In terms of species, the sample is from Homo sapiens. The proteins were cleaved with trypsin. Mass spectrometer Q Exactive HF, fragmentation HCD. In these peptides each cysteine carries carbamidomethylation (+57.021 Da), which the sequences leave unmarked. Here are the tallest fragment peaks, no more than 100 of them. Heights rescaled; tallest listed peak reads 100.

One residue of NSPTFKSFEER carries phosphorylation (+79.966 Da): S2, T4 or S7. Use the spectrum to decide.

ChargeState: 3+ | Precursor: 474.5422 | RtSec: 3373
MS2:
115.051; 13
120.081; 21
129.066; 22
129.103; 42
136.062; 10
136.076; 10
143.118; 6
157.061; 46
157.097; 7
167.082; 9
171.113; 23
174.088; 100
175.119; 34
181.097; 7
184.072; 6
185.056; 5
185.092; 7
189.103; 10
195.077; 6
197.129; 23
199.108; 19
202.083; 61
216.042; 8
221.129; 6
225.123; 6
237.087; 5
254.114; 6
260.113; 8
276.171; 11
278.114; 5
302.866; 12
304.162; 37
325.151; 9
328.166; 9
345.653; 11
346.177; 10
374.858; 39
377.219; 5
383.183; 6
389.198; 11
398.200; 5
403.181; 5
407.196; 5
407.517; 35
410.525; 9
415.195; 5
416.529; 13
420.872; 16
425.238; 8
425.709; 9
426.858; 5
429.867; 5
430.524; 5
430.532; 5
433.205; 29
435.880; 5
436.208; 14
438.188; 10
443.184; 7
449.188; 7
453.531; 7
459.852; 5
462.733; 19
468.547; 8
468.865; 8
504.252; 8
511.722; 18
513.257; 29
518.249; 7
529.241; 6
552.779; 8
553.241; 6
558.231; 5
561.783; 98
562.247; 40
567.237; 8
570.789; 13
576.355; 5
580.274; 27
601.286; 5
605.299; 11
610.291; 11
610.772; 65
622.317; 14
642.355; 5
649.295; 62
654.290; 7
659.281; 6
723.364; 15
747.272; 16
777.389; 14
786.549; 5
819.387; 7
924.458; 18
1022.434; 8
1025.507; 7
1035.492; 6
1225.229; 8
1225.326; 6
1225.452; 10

The peptide is NSPTFKS[+79.9663]FEER, with the modification on S7. A fit to y6++ at 438.188, y7++ at 511.722 and y5 at 747.272 is obtained with S7 and not with T4. When tested against b2 at 202.083, y8++ at 562.247 and y9++ at 610.772, the placement at S7 holds and the placement at S2 does not.

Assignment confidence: 99%
Fragment annotation:
  174.088 a2
  561.783 y9-H3PO4++
  610.772 y9++
  649.295 y5-H3PO4
  202.083 b2
  562.247 y8++
  304.162 y2
  407.517 y9+++
  175.119 y1
  513.257 y8-H3PO4++
  433.205 y3
  580.274 y4
  171.113 int(PT-CO)
  120.081 F immonium
  462.733 y7-H3PO4++
  199.108 int(PT)
  924.458 y7-H3PO4
  511.722 y7++
  747.272 y5
  777.389 y6-H3PO4
  389.198 y6-H3PO4++
  276.171 int(FK)
  605.299 y10-H3PO4++
  438.188 y6++
  346.177 int(PTF)
  328.166 int(PTF-H2O)
  325.151 y5-H3PO4++
  167.082 int(SP-H2O)
  1022.434 y7
  468.865 parent-NH3+++
  157.097 int(SP-CO)
  181.097 int(PT-H2O)
  654.290 y10++
  1025.507 y8-H3PO4
  185.092 int(SP)
  553.241 y8-H2O++
  184.072 b2-H2O
  529.241 b5-H2O
  377.219 int(TFK)
  415.195 y3-H2O
  185.056 b2-NH3